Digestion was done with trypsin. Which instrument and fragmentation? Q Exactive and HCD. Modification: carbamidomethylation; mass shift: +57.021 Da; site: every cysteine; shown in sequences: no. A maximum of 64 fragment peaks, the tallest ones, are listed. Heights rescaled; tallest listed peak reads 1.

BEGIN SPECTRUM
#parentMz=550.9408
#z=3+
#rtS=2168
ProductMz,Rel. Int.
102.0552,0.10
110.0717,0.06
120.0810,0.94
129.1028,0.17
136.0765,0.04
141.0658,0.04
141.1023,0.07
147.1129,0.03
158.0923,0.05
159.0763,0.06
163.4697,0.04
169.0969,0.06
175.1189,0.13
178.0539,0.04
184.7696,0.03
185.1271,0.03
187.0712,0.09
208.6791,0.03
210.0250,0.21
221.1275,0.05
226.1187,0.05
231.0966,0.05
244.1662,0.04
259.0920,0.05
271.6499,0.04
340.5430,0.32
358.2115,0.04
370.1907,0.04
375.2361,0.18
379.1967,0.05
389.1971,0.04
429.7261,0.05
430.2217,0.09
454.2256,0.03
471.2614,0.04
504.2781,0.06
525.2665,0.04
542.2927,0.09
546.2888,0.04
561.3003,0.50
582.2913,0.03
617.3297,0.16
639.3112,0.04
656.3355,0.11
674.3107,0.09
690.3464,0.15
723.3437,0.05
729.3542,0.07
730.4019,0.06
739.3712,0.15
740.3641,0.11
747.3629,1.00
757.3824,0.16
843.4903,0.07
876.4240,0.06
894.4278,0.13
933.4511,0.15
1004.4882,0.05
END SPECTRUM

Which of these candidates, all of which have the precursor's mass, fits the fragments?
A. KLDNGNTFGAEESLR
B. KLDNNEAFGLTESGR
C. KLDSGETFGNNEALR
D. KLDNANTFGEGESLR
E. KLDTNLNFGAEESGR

D (KLDNANTFGEGESLR).

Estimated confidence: firm
Ions assigned: 102.0552 = immonium E; 120.0810 = immonium F; 158.0923 = y1-NH3; 159.0763 = internal-GE-CO; 175.1189 = y1; 187.0712 = internal-GE; 271.6499 = b5++; 358.2115 = y3-NH3; 370.1907 = b7-H2O++; 375.2361 = y3; 379.1967 = b7++; 454.2256 = b4-NH3; 471.2614 = b4; 504.2781 = y4; 525.2665 = b5-NH3; 542.2927 = b5; 561.3003 = y5; 639.3112 = b6-NH3; 656.3355 = b6; 690.3464 = y6; 729.3542 = y7-H2O; 739.3712 = b7-H2O; 740.3641 = b7-NH3; 747.3629 = y7; 757.3824 = b7; 876.4240 = y8-H2O; 894.4278 = y8